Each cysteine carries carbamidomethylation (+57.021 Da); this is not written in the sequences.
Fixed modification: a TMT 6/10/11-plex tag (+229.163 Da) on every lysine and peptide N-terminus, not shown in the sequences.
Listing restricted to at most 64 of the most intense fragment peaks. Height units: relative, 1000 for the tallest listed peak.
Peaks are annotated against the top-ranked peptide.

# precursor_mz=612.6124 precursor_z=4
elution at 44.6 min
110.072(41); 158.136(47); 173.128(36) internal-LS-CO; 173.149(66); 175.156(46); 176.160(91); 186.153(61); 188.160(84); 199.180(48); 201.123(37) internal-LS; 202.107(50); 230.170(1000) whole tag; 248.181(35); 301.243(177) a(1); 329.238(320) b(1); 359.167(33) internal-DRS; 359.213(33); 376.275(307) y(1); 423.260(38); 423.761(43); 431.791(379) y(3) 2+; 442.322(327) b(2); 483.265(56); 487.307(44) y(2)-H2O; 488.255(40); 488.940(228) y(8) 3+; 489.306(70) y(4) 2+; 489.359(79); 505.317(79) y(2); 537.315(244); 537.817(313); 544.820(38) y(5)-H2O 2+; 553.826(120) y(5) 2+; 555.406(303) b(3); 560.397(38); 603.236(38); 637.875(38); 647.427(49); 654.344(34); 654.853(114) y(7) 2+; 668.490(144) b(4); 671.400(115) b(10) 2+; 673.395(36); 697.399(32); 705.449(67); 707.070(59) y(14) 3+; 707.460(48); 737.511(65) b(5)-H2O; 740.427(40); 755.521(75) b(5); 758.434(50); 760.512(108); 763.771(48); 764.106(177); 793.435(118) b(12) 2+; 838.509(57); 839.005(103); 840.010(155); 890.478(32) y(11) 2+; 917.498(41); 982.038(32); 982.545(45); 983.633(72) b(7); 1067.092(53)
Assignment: VIILSLDRSDEDKEK
Posterior probability: 99%
Elemental formula: C99[13C]12H190N23[15N]3O34; Calculated mass: 2446.4251 Da; Precursor error: -1.9 ppm; Explained intensity: 61%; Bonds covered: 12 of 14; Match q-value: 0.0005; Species: Mus musculus; Stretches of unproven order: L6-D7, S9-D10

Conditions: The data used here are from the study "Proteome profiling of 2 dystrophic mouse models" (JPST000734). The sample comes from Mus musculus. The enzyme used for digestion was trypsin. Setup: Q Exactive, HCD.